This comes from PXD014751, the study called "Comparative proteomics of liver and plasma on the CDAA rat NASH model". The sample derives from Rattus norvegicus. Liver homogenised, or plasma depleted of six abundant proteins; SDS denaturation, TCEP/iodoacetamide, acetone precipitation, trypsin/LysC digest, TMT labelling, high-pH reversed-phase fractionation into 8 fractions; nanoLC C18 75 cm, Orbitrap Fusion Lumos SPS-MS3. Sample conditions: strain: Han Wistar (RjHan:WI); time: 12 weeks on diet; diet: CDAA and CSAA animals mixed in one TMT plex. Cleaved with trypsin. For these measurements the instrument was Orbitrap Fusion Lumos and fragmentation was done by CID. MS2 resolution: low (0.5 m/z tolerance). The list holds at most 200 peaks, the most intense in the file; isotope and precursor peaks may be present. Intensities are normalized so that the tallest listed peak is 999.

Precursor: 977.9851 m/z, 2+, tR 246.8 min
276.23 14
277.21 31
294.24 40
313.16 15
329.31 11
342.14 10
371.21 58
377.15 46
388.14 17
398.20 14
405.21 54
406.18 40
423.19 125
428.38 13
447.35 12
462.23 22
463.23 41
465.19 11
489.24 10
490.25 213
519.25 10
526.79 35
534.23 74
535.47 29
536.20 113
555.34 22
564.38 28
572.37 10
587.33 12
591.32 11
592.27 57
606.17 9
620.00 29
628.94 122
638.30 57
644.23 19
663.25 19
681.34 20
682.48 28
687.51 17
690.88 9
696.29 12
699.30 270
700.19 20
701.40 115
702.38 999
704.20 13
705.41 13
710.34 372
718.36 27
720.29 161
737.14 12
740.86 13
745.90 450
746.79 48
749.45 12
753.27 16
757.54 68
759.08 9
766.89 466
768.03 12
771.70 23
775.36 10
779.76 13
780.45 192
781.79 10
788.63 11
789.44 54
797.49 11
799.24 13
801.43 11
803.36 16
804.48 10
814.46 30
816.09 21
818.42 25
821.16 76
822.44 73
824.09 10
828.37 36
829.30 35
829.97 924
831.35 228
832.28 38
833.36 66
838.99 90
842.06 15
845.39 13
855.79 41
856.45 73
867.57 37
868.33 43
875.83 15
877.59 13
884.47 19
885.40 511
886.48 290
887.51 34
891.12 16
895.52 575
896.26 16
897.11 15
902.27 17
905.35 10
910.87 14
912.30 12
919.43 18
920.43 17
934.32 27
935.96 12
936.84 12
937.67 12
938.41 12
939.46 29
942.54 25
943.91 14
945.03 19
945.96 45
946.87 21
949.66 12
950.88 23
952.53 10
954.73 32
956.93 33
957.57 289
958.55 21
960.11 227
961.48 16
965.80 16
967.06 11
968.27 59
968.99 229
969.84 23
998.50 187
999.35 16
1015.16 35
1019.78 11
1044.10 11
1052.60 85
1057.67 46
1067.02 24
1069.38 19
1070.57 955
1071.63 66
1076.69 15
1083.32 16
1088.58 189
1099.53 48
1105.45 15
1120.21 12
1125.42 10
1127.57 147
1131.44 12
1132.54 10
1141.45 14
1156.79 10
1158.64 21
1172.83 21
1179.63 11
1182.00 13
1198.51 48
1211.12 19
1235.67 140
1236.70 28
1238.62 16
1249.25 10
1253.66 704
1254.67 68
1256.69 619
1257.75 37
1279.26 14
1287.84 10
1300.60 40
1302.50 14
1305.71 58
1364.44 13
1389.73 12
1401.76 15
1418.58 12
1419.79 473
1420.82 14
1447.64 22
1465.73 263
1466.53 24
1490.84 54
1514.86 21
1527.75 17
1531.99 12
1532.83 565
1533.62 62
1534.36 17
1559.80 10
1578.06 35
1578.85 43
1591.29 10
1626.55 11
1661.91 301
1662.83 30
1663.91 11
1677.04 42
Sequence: [TMT6plex]-M[Oxidation]LPDPGTLGEYIEQF, confident, 99%
PTMs: a TMT 6/10/11-plex tag on the N-terminus and oxidation on M1; Calculated monoisotopic mass: 1953.9597 Da; Mass error: -2.1 ppm; Share of listed intensity explained: 53%; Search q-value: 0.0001; Observed mass: 1953.956 Da; Order not shown by the fragments: P3-D4, P5-G6, Q14-F15
Annotated peaks: 277.21 is y2-NH3, 294.24 is y2, 377.15 is b1, 405.21 is y3-H2O, 423.19 is y3, 490.25 is b2, 536.20 is y4, 699.30 is y5, 700.19 is y5 isotope, 702.38 is b4, 828.37 is y6, 856.45 is b6, 868.33 is y7-NH3, 885.40 is y7, 886.48 is y7 isotope, 939.46 is b7-H2O, 957.57 is b7, 958.55 is b7 isotope, 968.99 is p-H2O++, 998.50 is y8, 999.35 is y8 isotope, 1052.60 is b8-H2O, 1070.57 is b8, 1071.63 is b8 isotope, 1099.53 is y9, 1127.57 is b9, 1235.67 is y11-H2O, 1253.66 is y11, 1254.67 is y11 isotope, 1256.69 is b10, 1257.75 is b10 isotope, 1419.79 is b11, 1420.82 is b11 isotope, 1447.64 is y13-H2O, 1465.73 is y13, 1466.53 is y13 isotope, 1514.86 is b12-H2O, 1532.83 is b12, 1578.85 is y14, 1661.91 is b13, 1662.83 is b13 isotope